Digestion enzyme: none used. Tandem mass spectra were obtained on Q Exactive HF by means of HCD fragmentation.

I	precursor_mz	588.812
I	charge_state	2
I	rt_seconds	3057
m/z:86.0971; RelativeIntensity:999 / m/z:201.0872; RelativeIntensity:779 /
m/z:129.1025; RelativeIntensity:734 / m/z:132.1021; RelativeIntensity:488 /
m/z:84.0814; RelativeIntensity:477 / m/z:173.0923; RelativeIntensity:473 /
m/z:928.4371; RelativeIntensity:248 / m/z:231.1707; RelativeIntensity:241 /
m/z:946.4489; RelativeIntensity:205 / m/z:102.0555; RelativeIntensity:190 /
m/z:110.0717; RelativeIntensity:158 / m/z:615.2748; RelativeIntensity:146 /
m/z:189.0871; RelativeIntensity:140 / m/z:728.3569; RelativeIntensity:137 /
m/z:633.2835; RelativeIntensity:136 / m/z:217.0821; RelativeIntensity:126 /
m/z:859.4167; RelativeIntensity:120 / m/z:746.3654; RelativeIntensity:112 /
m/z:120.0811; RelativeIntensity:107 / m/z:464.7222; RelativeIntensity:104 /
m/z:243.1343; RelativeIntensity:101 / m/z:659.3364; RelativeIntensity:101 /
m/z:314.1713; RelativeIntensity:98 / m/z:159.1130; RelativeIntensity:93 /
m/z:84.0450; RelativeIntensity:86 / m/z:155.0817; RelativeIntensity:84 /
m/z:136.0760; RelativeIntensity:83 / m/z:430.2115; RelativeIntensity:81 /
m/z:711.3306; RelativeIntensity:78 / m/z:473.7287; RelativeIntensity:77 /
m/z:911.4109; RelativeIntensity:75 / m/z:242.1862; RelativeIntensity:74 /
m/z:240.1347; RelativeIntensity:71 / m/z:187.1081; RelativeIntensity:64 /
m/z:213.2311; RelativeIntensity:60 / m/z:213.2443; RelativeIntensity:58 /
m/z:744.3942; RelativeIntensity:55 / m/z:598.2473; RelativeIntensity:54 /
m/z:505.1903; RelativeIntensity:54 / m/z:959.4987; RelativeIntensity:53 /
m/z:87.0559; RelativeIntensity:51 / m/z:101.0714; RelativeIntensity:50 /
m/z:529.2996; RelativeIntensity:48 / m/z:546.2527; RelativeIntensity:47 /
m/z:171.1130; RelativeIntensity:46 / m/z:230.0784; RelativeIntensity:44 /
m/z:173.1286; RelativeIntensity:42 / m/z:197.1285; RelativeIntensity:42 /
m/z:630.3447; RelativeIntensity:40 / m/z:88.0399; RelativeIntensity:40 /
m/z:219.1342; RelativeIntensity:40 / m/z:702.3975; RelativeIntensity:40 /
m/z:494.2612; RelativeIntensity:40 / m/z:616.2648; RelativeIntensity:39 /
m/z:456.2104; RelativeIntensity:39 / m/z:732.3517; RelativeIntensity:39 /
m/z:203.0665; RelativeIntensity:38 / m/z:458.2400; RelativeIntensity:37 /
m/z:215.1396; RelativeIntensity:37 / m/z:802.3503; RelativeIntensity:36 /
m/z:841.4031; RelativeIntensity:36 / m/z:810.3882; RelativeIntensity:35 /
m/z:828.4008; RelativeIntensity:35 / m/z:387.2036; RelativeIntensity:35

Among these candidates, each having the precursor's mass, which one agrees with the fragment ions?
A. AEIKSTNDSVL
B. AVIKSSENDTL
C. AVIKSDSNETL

A, that is, AEIKSTNDSVL.

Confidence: secure, 99%
Identified fragments: 84.0450 is imm(E-H2O) | 84.0814 is imm(K-NH3) | 86.0971 is imm(L/I) | 87.0559 is imm(N) | 88.0399 is imm(D) | 102.0555 is imm(E) | 132.1021 is y1 | 159.1130 is internal SV-CO | 173.0923 is a2 | 187.1081 is internal SV | 189.0871 is internal ST | 201.0872 is b2 | 203.0665 is internal DS | 215.1396 is internal EI-CO | 230.0784 is internal ND | 231.1707 is y2 | 242.1862 is internal IK | 243.1343 is internal EI | 314.1713 is b3 | 430.2115 is b8++ | 464.7222 is b9-H2O++ | 473.7287 is b9++ | 529.2996 is b5 | 630.3447 is b6 | 744.3942 is b7 | 841.4031 is b8-H2O | 859.4167 is b8 | 928.4371 is b9-H2O | 946.4489 is b9 | 959.4987 is y9-NH3